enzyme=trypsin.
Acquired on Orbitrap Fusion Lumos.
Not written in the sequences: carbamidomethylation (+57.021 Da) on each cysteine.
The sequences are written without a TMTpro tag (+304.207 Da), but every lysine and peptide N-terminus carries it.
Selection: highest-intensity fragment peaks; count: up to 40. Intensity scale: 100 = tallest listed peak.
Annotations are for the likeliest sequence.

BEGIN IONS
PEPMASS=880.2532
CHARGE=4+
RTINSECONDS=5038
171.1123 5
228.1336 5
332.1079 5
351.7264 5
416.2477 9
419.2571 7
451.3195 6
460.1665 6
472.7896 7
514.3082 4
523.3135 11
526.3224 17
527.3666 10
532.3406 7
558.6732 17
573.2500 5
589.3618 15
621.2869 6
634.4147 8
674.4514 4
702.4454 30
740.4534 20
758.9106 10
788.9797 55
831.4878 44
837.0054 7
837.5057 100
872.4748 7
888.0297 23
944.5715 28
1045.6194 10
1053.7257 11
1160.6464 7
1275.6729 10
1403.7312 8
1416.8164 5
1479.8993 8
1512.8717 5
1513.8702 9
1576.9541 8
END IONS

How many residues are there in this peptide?
24 residues in total.

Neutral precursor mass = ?
It comes to 3516.984 Da, via (m/z − 1.00728) × 4.

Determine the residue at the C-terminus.
K = lysine.

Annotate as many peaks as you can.
y1 (451.3195), y4 (1053.7257), y4++ (527.3666), y6++ (634.4147), y8 (1479.8993), y8++ (740.4534), y9 (1576.9541), y9++ (788.9797), y9+++ (526.3224), y10++ (837.5057), y10+++ (558.6732), y11++ (888.0297), b1 (419.2571), b2 (532.3406), b3 (589.3618), b4 (702.4454), b5 (831.4878), b6 (944.5715), b7 (1045.6194), b8 (1160.6464), b9 (1275.6729), b10 (1403.7312), a4 (674.4514), int. LG (171.1123), int. LN (228.1336), int. TDD (332.1079), int. TDDQ (460.1665), int. PPPDVN(deam) (621.2869)

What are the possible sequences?
NLGIELTDDQLNITPPPDVN(deam)GLKK, probability 0.98

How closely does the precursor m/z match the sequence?
Error in ppm: -0.7 (calculated m/z 880.2538).

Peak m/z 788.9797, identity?
The ion at m/z 788.9797 is y9++, corresponding to the last 9 residues (PPDVNGLKK), charge 2+.

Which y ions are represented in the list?
y1, y4, y6, y8, y9, y10 and y11.